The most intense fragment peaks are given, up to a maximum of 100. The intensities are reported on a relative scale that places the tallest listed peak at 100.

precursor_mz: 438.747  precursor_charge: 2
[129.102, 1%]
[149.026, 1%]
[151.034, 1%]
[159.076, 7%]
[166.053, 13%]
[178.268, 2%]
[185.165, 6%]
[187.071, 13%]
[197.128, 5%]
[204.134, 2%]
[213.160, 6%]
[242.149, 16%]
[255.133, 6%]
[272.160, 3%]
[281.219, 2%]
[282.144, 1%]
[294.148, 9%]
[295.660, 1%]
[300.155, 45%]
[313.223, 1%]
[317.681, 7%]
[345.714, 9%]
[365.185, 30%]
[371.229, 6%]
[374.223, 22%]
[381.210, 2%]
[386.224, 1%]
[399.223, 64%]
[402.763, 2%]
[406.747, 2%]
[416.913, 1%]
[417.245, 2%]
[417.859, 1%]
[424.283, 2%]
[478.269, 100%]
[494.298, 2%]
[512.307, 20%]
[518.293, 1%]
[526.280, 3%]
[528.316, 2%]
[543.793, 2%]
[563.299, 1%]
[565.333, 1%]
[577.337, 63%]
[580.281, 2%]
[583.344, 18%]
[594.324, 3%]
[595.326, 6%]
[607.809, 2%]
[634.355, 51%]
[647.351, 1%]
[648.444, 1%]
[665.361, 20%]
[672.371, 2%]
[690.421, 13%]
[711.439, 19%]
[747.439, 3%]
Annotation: y1 +M(ox) (166.053), y2 +K (294.148), y3 +A (365.185), y4 +L (478.269), y5 +V (577.337), y6 +L (690.421), y6(2+) (345.714), b2 +DA (187.071), b3 +L (300.155), b4 +V (399.223), b5 +L (512.307), b6 +A (583.344), b7 +K (711.439), b3-H2O (282.144), b4-H2O (381.210), b5-H2O (494.298), b6-H2O (565.333), a2 (159.076), a3 (272.160), a4 (371.229), prec-CH4SO(2+) (406.747), internal LV-CO (185.165), internal LV (213.160), internal LAK (313.223)
Peptide: DALVLAKM(ox)
Reliability: 0.99
Lower-ranked matches: -
Modified residues: oxidation on M8
Formula: C38H69N9O12S
Bonds covered: 6 of 7
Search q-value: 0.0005
Protein match: Glycylpeptide N-tetradecanoyltransferase 1 (NMT1, P30419)
Protein's organism: Homo sapiens

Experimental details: Species sampled: Homo sapiens. HLA class I and II immunoaffinity purification (W6/32, Tü39, L243); peptides analysed in technical replicates on nanoElute-timsTOF Pro in PASEF mode with CID, or on Ultimate 3000-Orbitrap Fusion Lumos with CID/HCD, 90 min gradient. Recorded for this sample: extract: HLA ligand immunoaffinity purification; method: Orbitrap Fusion Lumos DDA. The analysis was done without digesting the sample with a protease. Fragmentation used: CID.